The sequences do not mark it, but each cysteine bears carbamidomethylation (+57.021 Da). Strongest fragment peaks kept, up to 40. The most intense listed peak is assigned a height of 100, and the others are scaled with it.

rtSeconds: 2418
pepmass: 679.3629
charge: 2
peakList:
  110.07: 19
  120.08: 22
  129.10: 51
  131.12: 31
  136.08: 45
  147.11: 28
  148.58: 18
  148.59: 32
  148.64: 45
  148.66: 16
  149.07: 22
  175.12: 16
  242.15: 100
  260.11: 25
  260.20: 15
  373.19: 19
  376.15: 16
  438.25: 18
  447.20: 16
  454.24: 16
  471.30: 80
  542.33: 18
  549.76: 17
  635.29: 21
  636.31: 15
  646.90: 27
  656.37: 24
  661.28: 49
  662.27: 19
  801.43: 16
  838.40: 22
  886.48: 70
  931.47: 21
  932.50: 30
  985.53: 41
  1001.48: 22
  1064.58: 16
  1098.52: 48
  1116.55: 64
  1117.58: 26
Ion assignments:
m/z 147.11: y_1 +K
m/z 260.20: y_2 +L
m/z 471.30: y_4 +PN
m/z 542.33: y_5 +A
m/z 656.37: y_6 +N
m/z 886.48: y_8 +TE
m/z 985.53: y_9 +V
m/z 242.15: b_2 +LQ
m/z 373.19: b_3 +M
m/z 1098.52: b_10
m/z 129.10: y_1-H2O
m/z 454.24: b_4-H2O
ID: LQMVTENAPNLK
How sure: near certain
Other contenders: none in contention
PTMs: none | Formula: C58H100N16O19S | Error: +3.0 ppm | Share of listed intensity explained: 42% | Bonds covered: 8 of 11

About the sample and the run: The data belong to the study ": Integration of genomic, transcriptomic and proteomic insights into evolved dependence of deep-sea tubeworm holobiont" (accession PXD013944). Experimental condition: organism: Paraescarpia echinospica with endosymbiont; material: trophosome; setting: deep-sea cold seep. Proteolysis was carried out with trypsin. Spectra were acquired on LTQ Orbitrap.